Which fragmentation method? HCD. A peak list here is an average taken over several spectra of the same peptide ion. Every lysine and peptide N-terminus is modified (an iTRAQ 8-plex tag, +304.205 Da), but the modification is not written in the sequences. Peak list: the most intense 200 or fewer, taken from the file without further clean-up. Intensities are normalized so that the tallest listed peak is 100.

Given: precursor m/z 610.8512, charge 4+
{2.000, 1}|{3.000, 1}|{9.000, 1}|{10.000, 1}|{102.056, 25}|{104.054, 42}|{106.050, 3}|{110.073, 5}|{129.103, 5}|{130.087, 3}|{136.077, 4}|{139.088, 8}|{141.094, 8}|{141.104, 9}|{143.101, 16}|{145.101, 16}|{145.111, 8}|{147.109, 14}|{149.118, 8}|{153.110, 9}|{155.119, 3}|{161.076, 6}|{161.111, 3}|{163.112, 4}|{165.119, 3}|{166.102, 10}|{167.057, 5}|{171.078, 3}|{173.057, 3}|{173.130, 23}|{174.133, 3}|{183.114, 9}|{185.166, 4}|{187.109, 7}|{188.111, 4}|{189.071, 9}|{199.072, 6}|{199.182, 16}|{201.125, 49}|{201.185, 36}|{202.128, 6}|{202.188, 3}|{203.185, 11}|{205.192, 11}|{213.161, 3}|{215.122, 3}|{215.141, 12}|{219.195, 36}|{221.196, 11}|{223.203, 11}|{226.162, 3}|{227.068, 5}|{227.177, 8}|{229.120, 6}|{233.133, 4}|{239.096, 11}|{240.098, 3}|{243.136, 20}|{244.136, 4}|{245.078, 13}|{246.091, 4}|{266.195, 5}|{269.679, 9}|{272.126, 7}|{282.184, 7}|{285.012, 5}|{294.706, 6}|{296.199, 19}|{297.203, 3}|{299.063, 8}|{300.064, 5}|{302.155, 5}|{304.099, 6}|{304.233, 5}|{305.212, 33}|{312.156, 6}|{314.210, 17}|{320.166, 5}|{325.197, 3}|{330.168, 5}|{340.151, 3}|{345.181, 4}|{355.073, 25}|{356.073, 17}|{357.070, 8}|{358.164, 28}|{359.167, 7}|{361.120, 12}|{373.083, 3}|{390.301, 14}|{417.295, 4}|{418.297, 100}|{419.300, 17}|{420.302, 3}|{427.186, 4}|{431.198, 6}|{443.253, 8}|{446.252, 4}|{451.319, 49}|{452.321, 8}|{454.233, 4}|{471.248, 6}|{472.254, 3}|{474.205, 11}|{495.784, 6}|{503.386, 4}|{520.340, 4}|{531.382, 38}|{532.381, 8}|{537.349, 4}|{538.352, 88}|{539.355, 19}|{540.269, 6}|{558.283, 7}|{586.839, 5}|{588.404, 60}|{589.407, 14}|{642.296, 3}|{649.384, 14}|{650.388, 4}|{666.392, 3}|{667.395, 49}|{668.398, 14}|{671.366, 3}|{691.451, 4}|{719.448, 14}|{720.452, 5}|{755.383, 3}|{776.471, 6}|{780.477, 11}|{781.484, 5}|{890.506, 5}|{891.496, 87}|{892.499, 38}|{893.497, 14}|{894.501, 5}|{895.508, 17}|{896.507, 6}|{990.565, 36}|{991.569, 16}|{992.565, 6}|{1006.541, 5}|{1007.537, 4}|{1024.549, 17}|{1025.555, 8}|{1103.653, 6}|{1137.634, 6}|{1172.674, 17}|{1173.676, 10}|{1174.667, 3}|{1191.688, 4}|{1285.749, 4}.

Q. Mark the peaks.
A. 451.319 y1 +K, 226.162 y1^2+, 538.352 y2 +S, 269.679 y2^2+, 667.395 y3 +E, 780.477 y4 +I, 895.508 y5 +D, 1024.549 y6 +E, 1137.634 y7 +I, 418.297 b1 +I, 531.382 b2 +L, 588.404 b3 +G, 719.448 b4 +M, 776.471 b5 +G, 891.496 b6 +D, 990.565 b7 +V, 1103.653 b8 +L, 520.340 y2-H2O, 649.384 y3-H2O, 325.197 y3-H2O^2+, 1006.541 y6-H2O, 1172.674 b9-H2O, 1285.749 b10-H2O, 390.301 a1, 503.386 a2, 691.451 a4, 161.076 GM-CO internal, 173.057 GD internal, 173.130 LS-CO internal, 183.114 LS-H2O internal, 185.166 VL-CO internal, 189.071 GM internal, 199.182 LI-CO internal, 201.125 LS internal, 213.161 VL internal, 215.141 IE-CO internal, 227.068 ED-H2O internal, 227.177 LI internal, 229.120 DI internal, 243.136 IE internal, 245.078 ED internal, 246.091 GMG internal, 272.126 GDV internal, 296.199 LSL-H2O internal, 302.155 LGM internal, 304.099 MGD internal, 312.156 IES-H2O internal, 314.210 LSL internal, 330.168 IES internal, 340.151 IED-H2O internal, 358.164 IED internal, 361.120 GMGD internal, 443.253 SLIE internal, 471.248 LIED internal, 102.056 Imm-E, 104.054 Imm-M, 305.212 intact tag, 174.133 LS-CO internal isotope, 202.128 LS internal isotope, 244.136 IE internal isotope, 297.203 LSL-H2O internal isotope, 359.167 IED internal isotope, 419.300 b1 isotope, 420.302 b1 2nd isotope, 452.321 y1 isotope, 472.254 LIED internal isotope, 532.381 b2 isotope, 539.355 y2 isotope, 589.407 b3 isotope, 650.388 y3-H2O isotope, 668.398 y3 isotope, 720.452 b4 isotope, 781.484 y4 isotope, 892.499 b6 isotope, 893.497 b6 2nd isotope, 894.501 b6 3rd isotope, 896.507 y5 isotope, 991.569 b7 isotope, 992.565 b7 2nd isotope, 1007.537 y6-H2O isotope, 1025.555 y6 isotope, 1173.676 b9-H2O isotope, 1174.667 b9-H2O 2nd isotope

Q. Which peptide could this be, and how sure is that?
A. ILGMGDVLSLIEDIESK
Chance of being right: 0.99
Alternative assignments: none in contention

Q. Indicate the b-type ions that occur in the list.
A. b1, b2, b3, b4, b5, b6, b7 and b8.

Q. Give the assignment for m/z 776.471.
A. At m/z 776.471: b5, corresponding to the first 5 residues (ILGMG), charge 1+.

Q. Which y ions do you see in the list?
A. y1, y2, y3, y4, y5, y6 and y7.